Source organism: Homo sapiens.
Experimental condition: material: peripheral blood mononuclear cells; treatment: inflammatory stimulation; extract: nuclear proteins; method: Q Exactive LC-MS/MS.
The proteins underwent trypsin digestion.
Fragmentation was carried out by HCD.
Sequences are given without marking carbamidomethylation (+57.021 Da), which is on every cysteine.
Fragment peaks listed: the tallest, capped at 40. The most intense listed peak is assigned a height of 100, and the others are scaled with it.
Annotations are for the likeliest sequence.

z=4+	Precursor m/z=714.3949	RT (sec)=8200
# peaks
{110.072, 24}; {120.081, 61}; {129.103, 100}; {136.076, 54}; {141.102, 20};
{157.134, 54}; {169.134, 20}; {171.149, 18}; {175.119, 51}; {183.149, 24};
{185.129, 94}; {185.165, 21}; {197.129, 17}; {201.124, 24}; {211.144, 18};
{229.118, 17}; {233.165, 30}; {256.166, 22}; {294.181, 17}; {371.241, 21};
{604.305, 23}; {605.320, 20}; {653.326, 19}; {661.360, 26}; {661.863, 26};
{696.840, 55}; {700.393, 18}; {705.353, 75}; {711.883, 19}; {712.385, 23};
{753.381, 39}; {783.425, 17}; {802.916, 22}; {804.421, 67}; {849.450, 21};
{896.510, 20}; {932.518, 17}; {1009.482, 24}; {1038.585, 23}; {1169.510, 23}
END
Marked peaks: 157.134 -> a2 | 175.119 -> y1 | 183.149 -> int PL-CO | 185.129 -> b2 | 201.124 -> int LS | 211.144 -> int PL | 229.118 -> int EV | 256.166 -> b3 | 604.305 -> y5 | 653.326 -> y12++ | 696.840 -> y13++ | 705.353 -> y6 | 753.381 -> y14++ | 802.916 -> y15++ | 804.421 -> y7 | 932.518 -> y8 | 1038.585 -> b10
Call: IAAPLTKVDEIVVLSGDNSKVTSEVNR (probable, 90%)
Modified residues: none
Elemental formula: C123H212N34O43
Monoisotopic mass: 2853.5448 Da
Precursor mass error: +2.0 ppm
Explained intensity: 50%
Cleavages seen: 12 of 26
Protein: Flotillin-2 (FLOT2, Q14254)
Protein positions: 371-397
Residues whose order the peaks leave open: I1-A2, P4-E10, I11-V12, G16-S19, S23-N26